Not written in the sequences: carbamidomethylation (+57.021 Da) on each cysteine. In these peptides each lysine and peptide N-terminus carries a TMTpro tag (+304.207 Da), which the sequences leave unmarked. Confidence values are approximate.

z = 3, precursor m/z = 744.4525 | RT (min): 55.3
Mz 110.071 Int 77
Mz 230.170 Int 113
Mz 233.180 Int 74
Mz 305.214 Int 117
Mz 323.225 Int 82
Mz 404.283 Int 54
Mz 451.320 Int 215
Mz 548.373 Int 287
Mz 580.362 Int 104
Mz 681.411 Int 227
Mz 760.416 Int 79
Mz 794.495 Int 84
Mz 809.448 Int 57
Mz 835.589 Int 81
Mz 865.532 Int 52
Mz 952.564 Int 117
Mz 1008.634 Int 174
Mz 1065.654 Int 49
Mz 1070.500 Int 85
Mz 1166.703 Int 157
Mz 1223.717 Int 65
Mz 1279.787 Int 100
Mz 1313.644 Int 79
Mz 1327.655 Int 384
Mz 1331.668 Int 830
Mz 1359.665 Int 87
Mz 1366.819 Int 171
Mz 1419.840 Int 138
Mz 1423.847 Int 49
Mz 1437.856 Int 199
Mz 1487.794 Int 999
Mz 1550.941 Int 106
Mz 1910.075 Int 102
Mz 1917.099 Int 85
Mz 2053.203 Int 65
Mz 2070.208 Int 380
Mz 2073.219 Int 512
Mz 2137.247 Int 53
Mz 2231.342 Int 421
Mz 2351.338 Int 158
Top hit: VKGDGTISAITEK
Probability correct: 0.99
Modified residues: only the fixed ones
Theoretical neutral mass: 2230.3354 Da
Intensity explained: 35%
Protein: Sodium- and chloride-dependent GABA transporter 3 (Slc6a11, P31647)
Residues: 611-623
Organism: Rattus norvegicus
Precursor neutral mass: 2230.336 Da
Order not shown by the fragments: K2-D4
Fragment annotation:
305.214	tag ion
404.283	b1
451.320	y1
580.362	y2
681.411	y3
794.495	y4
865.532	y5
952.564	y6
1008.634	b4
1065.654	b5
1166.703	b6
1223.717	y9
1279.787	b7
1366.819	b8
1419.840	b9-H2O
1437.856	b9
1550.941	b10
2231.342	p

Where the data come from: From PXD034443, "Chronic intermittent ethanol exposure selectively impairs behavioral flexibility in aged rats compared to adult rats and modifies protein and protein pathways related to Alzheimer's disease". The analysed material came from Rattus norvegicus. Recorded for this sample: material: hippocampus; time: aged (70 weeks old at start); tmt mix: ethanol gavage and water gavage rats; fraction: 11. The digesting enzyme was trypsin. Acquisition was done on Q Exactive HF.